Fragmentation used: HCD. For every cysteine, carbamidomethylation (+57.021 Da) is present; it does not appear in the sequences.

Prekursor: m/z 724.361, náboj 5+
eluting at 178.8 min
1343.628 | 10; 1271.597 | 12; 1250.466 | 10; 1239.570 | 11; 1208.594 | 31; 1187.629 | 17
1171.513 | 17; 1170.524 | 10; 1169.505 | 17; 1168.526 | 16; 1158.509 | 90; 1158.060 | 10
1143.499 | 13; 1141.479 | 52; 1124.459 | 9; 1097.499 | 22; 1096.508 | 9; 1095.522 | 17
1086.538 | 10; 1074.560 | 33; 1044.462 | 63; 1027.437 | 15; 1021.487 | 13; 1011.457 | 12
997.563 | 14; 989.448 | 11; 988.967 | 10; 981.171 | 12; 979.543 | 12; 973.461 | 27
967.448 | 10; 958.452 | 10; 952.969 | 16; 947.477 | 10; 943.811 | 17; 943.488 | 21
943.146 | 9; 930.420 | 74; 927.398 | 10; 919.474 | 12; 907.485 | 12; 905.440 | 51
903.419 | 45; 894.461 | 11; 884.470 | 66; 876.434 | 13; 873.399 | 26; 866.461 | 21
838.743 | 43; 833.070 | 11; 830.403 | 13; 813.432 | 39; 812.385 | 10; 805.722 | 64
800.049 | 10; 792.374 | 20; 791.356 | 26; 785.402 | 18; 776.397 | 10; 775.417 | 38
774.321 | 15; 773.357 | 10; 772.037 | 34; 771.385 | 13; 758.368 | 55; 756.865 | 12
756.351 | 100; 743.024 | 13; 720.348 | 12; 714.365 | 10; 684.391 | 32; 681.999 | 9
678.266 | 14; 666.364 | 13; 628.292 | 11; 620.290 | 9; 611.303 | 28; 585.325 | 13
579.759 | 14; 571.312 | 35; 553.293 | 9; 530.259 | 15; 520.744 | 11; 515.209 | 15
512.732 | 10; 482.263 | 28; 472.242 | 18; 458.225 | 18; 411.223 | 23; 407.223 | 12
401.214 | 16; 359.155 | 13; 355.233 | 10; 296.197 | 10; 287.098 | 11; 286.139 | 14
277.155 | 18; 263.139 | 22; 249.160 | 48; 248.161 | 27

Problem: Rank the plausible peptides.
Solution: IYDDGNLLSIVTSGGAHGTHVASIAAGHFPEEPER - 0.99

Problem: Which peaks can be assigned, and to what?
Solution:
y6	756.351
y24^3+	805.722
y27^3+	905.440
a2	249.160
y7	903.419
y25^3+	838.743
y23^3+	772.037
b9-18	973.461
b7	791.356
y9	1097.499
y28^3+ isotope	943.488
b2	277.155
y10	1168.526
y3	401.214
y18^2+	952.969
b7-17	774.321
y4	530.259
b6	678.266
y22^3+	743.024
y26^3+	876.434
y19^2+	1021.487
y13^2+	720.348
y11	1239.570
int DGN	287.098
y8^2+	520.744
b10-18	1086.538
b7-18	773.357
y28^3+	943.146
y11^2+	620.290

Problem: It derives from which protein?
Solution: Tripeptidyl-peptidase 2 (TPP2, P29144), residues 248 to 282.

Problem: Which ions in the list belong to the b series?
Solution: b2, b6 and b7.

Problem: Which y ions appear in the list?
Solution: y3, y4, y6, y7, y8, y9, y10, y11, y13, y18, y19, y22, y23, y24, y25, y26, y27 and y28.